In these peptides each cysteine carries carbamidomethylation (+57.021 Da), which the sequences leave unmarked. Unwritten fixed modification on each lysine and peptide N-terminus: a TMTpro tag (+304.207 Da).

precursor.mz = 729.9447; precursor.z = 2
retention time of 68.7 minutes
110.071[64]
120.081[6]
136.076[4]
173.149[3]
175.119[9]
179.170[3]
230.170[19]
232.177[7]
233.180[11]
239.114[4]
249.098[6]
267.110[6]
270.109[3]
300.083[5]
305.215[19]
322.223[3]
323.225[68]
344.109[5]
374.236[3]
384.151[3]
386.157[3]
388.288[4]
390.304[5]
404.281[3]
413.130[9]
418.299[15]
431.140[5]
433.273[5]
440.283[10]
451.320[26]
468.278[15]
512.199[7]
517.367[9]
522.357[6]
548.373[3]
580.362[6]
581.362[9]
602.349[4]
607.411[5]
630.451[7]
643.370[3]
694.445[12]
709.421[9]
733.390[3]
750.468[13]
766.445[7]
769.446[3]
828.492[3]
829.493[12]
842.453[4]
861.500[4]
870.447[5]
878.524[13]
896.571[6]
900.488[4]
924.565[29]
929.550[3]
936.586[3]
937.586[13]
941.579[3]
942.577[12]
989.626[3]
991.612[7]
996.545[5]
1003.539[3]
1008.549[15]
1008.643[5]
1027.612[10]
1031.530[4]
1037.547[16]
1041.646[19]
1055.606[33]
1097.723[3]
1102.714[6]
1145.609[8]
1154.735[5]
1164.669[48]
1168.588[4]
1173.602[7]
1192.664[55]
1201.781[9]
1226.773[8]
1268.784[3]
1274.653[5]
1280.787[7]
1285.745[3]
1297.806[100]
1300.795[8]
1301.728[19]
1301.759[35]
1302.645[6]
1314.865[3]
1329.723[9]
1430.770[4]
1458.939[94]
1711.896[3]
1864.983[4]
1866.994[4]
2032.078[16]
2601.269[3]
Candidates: {"YIQGLEK": "90%"}
Chemical formula: C55[13C]14H113N11[15N]4O18
Calculated mass: 1457.8739 Da
Precursor error: +0.6 ppm
Share of listed intensity explained: 12%
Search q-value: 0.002
Observed mass: 1457.875 Da
Order not fixed by the main ion series: none
What each peak is: Y immonium = 136.08; cleaved tag = 305.22; a1 = 440.28; y1 = 451.32; b1 = 468.28; y2 = 580.36; b2 = 581.36; b3 = 709.42; y4 = 750.47; b4 = 766.45; y5 = 878.52; y6 = 991.61

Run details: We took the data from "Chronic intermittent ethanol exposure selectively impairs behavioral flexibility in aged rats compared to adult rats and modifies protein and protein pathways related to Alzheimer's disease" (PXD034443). The sample derives from Rattus norvegicus. Conditions of this sample: material: hippocampus; time: young adult (8 weeks old at start); tmt mix: ethanol gavage and water gavage rats; fraction: 9. The peptides come from proteins digested with trypsin. MS used: Q Exactive HF.